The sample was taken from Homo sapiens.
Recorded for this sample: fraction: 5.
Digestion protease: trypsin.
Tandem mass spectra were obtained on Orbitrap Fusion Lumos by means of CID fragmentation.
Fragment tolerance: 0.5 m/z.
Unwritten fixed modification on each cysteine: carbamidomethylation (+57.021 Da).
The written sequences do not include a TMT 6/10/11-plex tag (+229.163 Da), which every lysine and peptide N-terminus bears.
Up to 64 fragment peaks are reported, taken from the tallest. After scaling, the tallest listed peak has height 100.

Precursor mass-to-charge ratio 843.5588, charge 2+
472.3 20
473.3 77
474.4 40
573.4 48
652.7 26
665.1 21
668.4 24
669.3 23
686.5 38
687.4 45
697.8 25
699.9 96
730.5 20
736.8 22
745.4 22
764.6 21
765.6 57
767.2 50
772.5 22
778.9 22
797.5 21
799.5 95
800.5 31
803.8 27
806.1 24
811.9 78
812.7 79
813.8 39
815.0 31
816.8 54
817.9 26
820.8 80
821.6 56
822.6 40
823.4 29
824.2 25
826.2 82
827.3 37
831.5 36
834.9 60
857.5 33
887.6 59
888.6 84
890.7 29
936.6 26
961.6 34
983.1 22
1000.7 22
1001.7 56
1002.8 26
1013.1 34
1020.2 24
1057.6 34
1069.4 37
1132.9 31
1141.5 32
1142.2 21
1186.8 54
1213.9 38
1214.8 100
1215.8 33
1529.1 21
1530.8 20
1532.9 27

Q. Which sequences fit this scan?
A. ELTLLGKPK
Est. probability: 99%

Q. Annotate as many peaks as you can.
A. 473.3 [y2+] | 887.6 [y4+] | 1000.7 [y5+] | 1214.8 [y7+] | 472.3 [b2+] | 573.4 [b3+] | 686.5 [b4+] | 799.5 [b5+] | 1213.9 [b7+] | 812.7 [y3-H2O+] | 668.4 [b4-H2O+] | 834.9 [parent-H2O++] | 800.5 [b5+ isotope] | 813.8 [y3-H2O+ isotope] | 1215.8 [y7+ isotope]

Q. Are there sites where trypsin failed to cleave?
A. No, none.